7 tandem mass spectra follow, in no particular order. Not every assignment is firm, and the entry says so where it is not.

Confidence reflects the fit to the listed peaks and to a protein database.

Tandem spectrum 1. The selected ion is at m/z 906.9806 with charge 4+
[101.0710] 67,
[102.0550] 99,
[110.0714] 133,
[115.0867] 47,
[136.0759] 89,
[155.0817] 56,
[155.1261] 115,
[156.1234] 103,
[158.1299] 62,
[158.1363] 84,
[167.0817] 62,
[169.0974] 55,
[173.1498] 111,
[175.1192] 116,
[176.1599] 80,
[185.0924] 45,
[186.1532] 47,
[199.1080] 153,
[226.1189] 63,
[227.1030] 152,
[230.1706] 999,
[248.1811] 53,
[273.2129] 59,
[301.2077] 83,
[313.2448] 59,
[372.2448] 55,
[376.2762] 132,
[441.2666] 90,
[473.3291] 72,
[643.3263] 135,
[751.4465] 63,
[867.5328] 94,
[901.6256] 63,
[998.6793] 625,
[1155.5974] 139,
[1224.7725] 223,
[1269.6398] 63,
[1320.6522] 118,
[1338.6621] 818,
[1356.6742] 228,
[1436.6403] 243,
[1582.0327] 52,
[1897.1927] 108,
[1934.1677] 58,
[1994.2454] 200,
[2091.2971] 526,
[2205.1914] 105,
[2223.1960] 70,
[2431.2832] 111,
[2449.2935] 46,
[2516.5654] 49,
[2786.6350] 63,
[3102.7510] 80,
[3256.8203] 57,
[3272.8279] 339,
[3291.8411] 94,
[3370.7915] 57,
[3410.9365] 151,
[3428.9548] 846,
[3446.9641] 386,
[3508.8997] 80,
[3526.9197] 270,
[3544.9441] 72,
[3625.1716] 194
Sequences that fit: {"[TMT6plex]-AAS[Phospho]SDQLRDNS[Phospho]PPPAFK[TMT6plex]PEPPK[TMT6plex]AK[TMT6plex]": 0.80, "[TMT6plex]-AASS[Phospho]DQLRDNS[Phospho]PPPAFK[TMT6plex]PEPPK[TMT6plex]AK[TMT6plex]": 0.15}
The fragments leave the site open.
Taxon: Homo sapiens
Fragment matches (top candidate):
| m/z | ion |
|---|---|
| 101.07 | imm(Q) |
| 102.06 | imm(E) |
| 230.17 | whole tag |
| 273.21 | a1 |
| 301.21 | b1 |
| 372.24 | b2 |
| 376.28 | y1 |
| 441.27 | b3-H3PO4 |
| 643.33 | b5-H3PO4 |
| 867.53 | internal PPPAFK[TMT6plex] |
| 901.63 | y4 |
| 998.68 | y5 |
| 1155.60 | b9-H3PO4 |
| 1224.77 | y7 |
| 1269.64 | b10-H3PO4 |
| 1436.64 | b11-H3PO4 |
| 1582.03 | y8 |
| 1897.19 | y11 |
| 1994.25 | y12 |
| 2091.30 | y13 |
| 2786.64 | y19-H3PO4 |

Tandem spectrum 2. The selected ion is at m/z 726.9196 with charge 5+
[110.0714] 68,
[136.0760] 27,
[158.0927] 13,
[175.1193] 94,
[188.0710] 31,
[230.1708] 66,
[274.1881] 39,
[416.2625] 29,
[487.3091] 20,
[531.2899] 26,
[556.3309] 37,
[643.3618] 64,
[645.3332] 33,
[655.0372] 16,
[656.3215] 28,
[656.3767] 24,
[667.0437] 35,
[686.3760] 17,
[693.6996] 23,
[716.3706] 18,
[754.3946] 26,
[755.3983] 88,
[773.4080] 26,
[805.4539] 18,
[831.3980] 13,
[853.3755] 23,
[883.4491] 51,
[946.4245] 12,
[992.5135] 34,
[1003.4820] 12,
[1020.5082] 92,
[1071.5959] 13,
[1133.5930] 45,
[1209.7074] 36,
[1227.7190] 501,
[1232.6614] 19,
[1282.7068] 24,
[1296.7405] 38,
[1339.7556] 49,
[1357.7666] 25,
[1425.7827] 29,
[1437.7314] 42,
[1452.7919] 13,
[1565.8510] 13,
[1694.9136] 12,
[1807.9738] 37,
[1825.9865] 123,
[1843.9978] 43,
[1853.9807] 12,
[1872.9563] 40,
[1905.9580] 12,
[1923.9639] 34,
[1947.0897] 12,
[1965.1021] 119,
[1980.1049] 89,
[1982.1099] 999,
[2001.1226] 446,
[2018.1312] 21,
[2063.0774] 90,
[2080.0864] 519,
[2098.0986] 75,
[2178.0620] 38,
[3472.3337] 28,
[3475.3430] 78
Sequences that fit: {"[TMT6plex]-HSSDINHLVTQGRES[Phospho]PEGS[Phospho]YTDDANQEVR": 0.25, "[TMT6plex]-HSSDINHLVTQGRES[Phospho]PEGSYT[Phospho]DDANQEVR": 0.20, "[TMT6plex]-HSSDINHLVTQGRES[Phospho]PEGSY[Phospho]TDDANQEVR": 0.20, "[TMT6plex]-HSSDINHLVT[Phospho]QGRESPEGS[Phospho]YTDDANQEVR": 0.05}
The fragments leave the site open.
Fragment matches (top candidate):
| m/z | ion |
|---|---|
| 110.07 | imm(H) |
| 136.08 | imm(Y) |
| 158.09 | y1-NH3 |
| 175.12 | y1 |
| 230.17 | whole tag |
| 274.19 | y2 |
| 531.29 | y4 |
| 645.33 | y5 |
| 656.32 | b4 |
| 716.37 | y6 |
| 831.40 | y7 |
| 883.45 | b6 |
| 946.42 | y8 |
| 992.51 | a7 |
| 1003.48 | b7-NH3 |
| 1020.51 | b7 |
| 1133.59 | b8 |
| 1232.66 | b9 |
| 1872.96 | b15-H3PO4 |

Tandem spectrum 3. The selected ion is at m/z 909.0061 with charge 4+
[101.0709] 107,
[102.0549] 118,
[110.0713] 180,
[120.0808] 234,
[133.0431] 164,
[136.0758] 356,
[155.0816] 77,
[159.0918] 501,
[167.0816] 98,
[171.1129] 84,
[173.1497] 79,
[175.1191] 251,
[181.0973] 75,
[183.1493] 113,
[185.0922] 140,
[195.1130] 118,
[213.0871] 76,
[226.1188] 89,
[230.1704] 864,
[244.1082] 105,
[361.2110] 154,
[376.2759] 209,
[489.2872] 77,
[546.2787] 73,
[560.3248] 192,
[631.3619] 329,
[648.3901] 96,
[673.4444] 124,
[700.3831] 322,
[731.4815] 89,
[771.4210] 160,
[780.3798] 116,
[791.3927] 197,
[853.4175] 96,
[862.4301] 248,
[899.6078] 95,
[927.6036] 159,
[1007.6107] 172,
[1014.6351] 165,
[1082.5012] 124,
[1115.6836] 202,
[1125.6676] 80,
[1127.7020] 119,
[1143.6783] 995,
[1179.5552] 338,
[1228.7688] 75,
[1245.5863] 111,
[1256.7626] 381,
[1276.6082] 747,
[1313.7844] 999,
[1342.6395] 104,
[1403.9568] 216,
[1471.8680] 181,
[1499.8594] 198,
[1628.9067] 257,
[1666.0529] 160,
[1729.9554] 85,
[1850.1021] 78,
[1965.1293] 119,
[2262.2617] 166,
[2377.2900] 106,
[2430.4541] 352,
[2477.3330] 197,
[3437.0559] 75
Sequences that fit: {"[TMT6plex]-MPLAQK[TMT6plex]PALAPK[TMT6plex]PTSQT[Phospho]PPAS[Phospho]PLSK[TMT6plex]": 0.65, "[TMT6plex]-MPLAQK[TMT6plex]PALAPK[TMT6plex]PTS[Phospho]QTPPAS[Phospho]PLSK[TMT6plex]": 0.15, "[TMT6plex]-MPLAQK[TMT6plex]PALAPK[TMT6plex]PT[Phospho]SQTPPAS[Phospho]PLSK[TMT6plex]": 0.10}
The fragments leave the site open.
Taxon: Homo sapiens
Fragment matches (top candidate):
| m/z | ion |
|---|---|
| 101.07 | imm(Q) |
| 230.17 | whole tag |
| 361.21 | b1 |
| 376.28 | y1 |
| 673.44 | y4 |
| 1007.61 | y8-H3PO4 |
| 1127.70 | b6 |
| 2430.45 | b17-H3PO4 |

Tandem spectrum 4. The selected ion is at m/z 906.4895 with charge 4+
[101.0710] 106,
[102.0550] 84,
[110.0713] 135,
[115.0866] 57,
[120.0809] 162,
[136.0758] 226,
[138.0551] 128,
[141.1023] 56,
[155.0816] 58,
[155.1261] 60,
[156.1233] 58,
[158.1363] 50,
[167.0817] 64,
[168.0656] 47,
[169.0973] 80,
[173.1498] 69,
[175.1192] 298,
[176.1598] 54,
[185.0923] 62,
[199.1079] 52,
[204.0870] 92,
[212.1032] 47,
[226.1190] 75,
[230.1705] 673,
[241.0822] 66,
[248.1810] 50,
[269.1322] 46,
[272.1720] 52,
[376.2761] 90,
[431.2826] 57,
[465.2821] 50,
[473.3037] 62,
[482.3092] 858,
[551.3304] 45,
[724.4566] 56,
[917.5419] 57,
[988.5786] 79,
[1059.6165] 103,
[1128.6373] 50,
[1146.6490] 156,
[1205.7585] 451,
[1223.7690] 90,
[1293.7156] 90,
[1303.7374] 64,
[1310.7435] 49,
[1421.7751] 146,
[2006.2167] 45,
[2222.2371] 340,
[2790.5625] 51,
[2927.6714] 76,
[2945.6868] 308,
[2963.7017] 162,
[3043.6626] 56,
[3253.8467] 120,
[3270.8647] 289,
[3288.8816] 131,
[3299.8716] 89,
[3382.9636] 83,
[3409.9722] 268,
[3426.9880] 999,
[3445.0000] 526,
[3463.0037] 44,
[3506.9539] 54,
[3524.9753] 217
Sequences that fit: {"[TMT6plex]-SRPFTVAASFQSTSVK[TMT6plex]S[Phospho]PK[TMT6plex]TVS[Phospho]PPIR": 0.75}
Fragment matches:
| m/z | ion |
|---|---|
| 101.07 | imm(Q) |
| 120.08 | imm(F) |
| 175.12 | y1 |
| 230.17 | whole tag |
| 465.28 | y4-NH3 |
| 473.30 | b2 |
| 482.31 | y4 |
| 551.33 | y5-H3PO4 |
| 917.54 | b6 |
| 988.58 | b7 |
| 1059.62 | b8 |
| 1128.64 | b9-H2O |
| 1146.65 | b9 |
| 1205.76 | y9-H3PO4 |
| 1293.72 | b10 |
| 1303.74 | y9 |
| 1421.78 | b11 |
| 2222.24 | b17-H3PO4 |
| 3043.66 | b22-H3PO4 |

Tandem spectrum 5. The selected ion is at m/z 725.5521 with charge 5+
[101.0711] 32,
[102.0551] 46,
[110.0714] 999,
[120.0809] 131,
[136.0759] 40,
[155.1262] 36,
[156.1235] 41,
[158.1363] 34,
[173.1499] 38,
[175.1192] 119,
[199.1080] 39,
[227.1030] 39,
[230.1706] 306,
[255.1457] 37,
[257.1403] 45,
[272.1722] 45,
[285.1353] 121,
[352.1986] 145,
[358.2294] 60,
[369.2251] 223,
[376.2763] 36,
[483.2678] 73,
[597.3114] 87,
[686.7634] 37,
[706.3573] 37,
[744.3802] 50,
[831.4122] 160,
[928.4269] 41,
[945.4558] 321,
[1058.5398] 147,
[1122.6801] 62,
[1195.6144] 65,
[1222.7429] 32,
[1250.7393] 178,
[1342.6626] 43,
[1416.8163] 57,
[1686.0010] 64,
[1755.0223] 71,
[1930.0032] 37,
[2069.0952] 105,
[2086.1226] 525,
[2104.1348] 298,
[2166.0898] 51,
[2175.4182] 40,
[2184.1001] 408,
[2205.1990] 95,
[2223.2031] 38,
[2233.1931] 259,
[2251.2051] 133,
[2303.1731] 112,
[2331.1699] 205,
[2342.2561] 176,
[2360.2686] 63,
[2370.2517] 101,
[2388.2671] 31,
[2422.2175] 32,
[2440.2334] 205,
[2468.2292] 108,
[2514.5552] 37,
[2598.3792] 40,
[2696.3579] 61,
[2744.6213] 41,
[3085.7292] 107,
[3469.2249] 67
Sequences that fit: {"[TMT6plex]-QVGHNK[TMT6plex]QPS[Phospho]IRS[Phospho]SEDFHLNSFNNPPR": 0.45, "[TMT6plex]-QVGHNK[TMT6plex]QPS[Phospho]IRSS[Phospho]EDFHLNSFNNPPR": 0.45, "[TMT6plex]-QVGHNK[TMT6plex]QPSIRS[Phospho]S[Phospho]EDFHLNSFNNPPR": 0.05}
The fragments leave the site open.
Taxon: Homo sapiens
Fragment matches (top candidate):
| m/z | ion |
|---|---|
| 101.07 | imm(Q) |
| 102.06 | imm(E) |
| 110.07 | imm(H) |
| 120.08 | imm(F) |
| 175.12 | y1 |
| 230.17 | whole tag |
| 255.15 | y2-NH3 |
| 257.14 | internal FH-CO |
| 272.17 | y2 |
| 285.14 | internal FH |
| 352.20 | y3-NH3 |
| 358.23 | b1 |
| 369.23 | y3 |
| 483.27 | y4 |
| 597.31 | y5 |
| 744.38 | y6 |
| 831.41 | y7 |
| 928.43 | y8-NH3 |
| 945.46 | y8 |
| 1058.54 | y9 |
| 1122.68 | b6 |
| 1222.74 | a7 |
| 1250.74 | b7 |
| 1342.66 | y11 |
| 1416.82 | b9-H3PO4 |
| 1686.00 | b11-H3PO4 |
| 2184.10 | b15-H3PO4 |
| 2331.17 | b16-H3PO4 |
| 2468.23 | b17-H3PO4 |

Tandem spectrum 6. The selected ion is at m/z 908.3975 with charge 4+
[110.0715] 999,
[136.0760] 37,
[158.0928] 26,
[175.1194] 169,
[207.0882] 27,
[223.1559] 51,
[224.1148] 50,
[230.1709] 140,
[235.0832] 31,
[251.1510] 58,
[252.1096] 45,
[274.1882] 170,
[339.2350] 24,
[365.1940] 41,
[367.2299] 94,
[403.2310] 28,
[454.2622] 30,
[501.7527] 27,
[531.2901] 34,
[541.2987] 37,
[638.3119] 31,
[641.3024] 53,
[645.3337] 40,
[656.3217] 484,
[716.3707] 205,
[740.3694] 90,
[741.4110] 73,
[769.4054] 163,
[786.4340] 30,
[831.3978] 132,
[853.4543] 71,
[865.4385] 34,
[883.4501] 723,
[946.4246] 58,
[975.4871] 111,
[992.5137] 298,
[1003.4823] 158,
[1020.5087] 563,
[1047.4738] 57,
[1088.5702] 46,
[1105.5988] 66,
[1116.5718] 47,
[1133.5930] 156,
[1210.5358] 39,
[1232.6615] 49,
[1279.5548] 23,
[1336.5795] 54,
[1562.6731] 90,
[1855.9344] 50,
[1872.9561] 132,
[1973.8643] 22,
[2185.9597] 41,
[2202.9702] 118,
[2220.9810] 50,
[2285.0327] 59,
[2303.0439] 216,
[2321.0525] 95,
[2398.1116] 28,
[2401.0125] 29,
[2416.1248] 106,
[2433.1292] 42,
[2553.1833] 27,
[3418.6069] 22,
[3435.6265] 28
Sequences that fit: {"[TMT6plex]-HSSDINHLVTQGRES[Phospho]PEGS[Phospho]YTDDANQEVR": 0.85, "[TMT6plex]-HSSDINHLVT[Phospho]QGRESPEGS[Phospho]YTDDANQEVR": 0.10}
The fragments leave the site open.
PTMs: a TMT 6/10/11-plex tag on the N-terminus, phosphorylation on S15 and phosphorylation on S19; Molecular formula: C140[13C]4H227N44[15N]O61P2; Theoretical neutral mass: 3629.5624 Da; Precursor error: -0.4 ppm; Share of listed intensity explained: 80%; Bond coverage: 19 of 28; Taxon: Homo sapiens
Fragment matches (top candidate):
| m/z | ion |
|---|---|
| 110.07 | imm(H) |
| 136.08 | imm(Y) |
| 158.09 | y1-NH3 |
| 175.12 | y1 |
| 223.16 | internal HL-CO |
| 224.11 | internal NH-CO |
| 230.17 | whole tag |
| 251.15 | internal HL |
| 252.11 | internal NH |
| 274.19 | y2 |
| 339.24 | a1 |
| 365.19 | internal INH |
| 367.23 | b1 |
| 403.23 | y3 |
| 454.26 | b2 |
| 501.75 | b7-H2O(2+) |
| 531.29 | y4 |
| 541.30 | b3 |
| 638.31 | b4-H2O |
| 645.33 | y5 |
| 656.32 | b4 |
| 716.37 | y6 |
| 741.41 | a5 |
| 769.41 | b5 |
| 831.40 | y7 |
| 865.44 | b6-H2O |
| 883.45 | b6 |
| 946.42 | y8 |
| 992.51 | a7 |
| 1003.48 | b7-NH3 |
| 1020.51 | b7 |
| 1047.47 | y9 |
| 1105.60 | a8 |
| 1116.57 | b8-NH3 |
| 1133.59 | b8 |
| 1210.54 | y10 |
| 1232.66 | b9 |
| 1279.55 | y11-H3PO4 |
| 1336.58 | y12-H3PO4 |
| 1562.67 | y14-H3PO4 |
| 1872.96 | b15-H3PO4 |

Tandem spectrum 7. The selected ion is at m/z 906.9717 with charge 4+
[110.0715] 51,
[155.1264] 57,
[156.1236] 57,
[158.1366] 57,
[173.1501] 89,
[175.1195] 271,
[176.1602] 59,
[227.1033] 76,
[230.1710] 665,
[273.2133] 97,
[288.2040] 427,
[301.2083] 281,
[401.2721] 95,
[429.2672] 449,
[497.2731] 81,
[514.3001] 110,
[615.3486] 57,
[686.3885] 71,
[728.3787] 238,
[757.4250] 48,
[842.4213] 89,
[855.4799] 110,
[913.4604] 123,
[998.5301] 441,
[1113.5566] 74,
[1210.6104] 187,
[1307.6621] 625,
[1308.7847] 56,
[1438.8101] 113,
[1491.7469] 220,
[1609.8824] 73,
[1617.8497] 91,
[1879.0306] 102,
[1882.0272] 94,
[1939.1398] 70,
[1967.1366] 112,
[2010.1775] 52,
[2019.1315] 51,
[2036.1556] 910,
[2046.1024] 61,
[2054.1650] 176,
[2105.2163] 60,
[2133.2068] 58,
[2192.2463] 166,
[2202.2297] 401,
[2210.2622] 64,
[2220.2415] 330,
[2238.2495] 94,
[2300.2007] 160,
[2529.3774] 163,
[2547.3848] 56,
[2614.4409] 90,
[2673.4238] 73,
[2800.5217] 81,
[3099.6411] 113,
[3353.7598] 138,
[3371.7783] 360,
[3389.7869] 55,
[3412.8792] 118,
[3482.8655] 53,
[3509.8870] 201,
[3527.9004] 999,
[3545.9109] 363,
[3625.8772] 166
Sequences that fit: {"[TMT6plex]-AQPSDNAPAK[TMT6plex]GNK[TMT6plex]S[Phospho]PSPPDGSPAATPEIR": 0.90, "[TMT6plex]-AQPSDNAPAK[TMT6plex]GNK[TMT6plex]SPS[Phospho]PPDGSPAATPEIR": 0.05}
The fragments leave the site open.
PTMs: a TMT 6/10/11-plex tag on the N-terminus, a TMT 6/10/11-plex tag on K10, a TMT 6/10/11-plex tag on K13 and phosphorylation on S14; Molecular formula: C144[13C]12H254N40[15N]3O53P; Theoretical neutral mass: 3623.8553 Da; Precursor error: +0.6 ppm; Share of listed intensity explained: 60%; Bond coverage: 19 of 28; Taxon: Homo sapiens
Fragment matches (top candidate):
| m/z | ion |
|---|---|
| 175.12 | y1 |
| 227.10 | internal PE |
| 230.17 | whole tag |
| 273.21 | a1 |
| 288.20 | y2 |
| 301.21 | b1 |
| 401.27 | a2 |
| 429.27 | b2 |
| 497.27 | y4-NH3 |
| 514.30 | y4 |
| 615.35 | y5 |
| 686.39 | y6 |
| 728.38 | b5 |
| 757.43 | y7 |
| 842.42 | b6 |
| 913.46 | b7 |
| 998.53 | y10 |
| 1113.56 | y11 |
| 1210.61 | y12 |
| 1307.66 | y13 |
| 1438.81 | b10 |
| 1491.75 | y15 |
| 1609.88 | b12 |
| 1939.14 | a13 |
| 1967.14 | b13 |
| 2036.16 | b14-H3PO4 |
| 2133.21 | b15-H3PO4 |
| 2220.24 | b16-H3PO4 |
| 2300.20 | b16-H2O |
| 2529.38 | b19-H3PO4 |
| 2614.44 | y22-H3PO4 |
| 2673.42 | b21-H3PO4 |

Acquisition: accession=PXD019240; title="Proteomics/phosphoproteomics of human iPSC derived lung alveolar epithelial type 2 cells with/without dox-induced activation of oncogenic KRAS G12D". The sample was prepared from Homo sapiens. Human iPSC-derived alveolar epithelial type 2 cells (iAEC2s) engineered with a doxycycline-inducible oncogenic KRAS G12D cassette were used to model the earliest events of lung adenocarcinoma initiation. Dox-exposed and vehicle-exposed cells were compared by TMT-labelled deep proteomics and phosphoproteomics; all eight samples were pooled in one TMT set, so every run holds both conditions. Conditions of this sample: strain: iPSC line with NKX2-1 GFP and SFTPC tdTomato reporters; material: iPSC-derived alveolar epithelial type 2 cells; genotype: doxycycline-inducible KRAS G12D in AAVS1; extract: phosphopeptide enrichment; tmt mix: doxycycline vs vehicle. For digestion, trypsin was used. For these measurements the instrument was Q Exactive HF-X. These are deconvoluted peaks, so an ion of higher charge, the precursor included, can appear at its 1+ m/z.